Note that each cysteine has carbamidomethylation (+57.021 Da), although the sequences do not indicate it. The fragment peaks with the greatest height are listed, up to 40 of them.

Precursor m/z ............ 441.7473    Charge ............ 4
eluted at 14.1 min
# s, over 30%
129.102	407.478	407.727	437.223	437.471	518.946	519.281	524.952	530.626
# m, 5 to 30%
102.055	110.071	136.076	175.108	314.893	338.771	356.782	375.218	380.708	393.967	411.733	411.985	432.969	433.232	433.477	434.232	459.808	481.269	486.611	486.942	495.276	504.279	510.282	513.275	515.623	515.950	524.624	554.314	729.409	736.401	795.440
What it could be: {"KNVIKEKYGKDATNVG": "tentative"}
Measured neutral mass: 1762.960 Da
Fragment matches: 530.63 is b14+++, 437.22 is y12+++, 795.44 is b14++, 175.11 is y2, 102.06 is E immonium, 729.41 is b13-H2O++, 136.08 is Y immonium

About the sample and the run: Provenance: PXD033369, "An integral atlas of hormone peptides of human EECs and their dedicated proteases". In terms of species, the sample is from Homo sapiens. Conditions of this sample: genotype: CPE knockout. Proteolytic digestion was not part of the sample preparation. Tandem mass spectra were obtained on Orbitrap Exploris 480.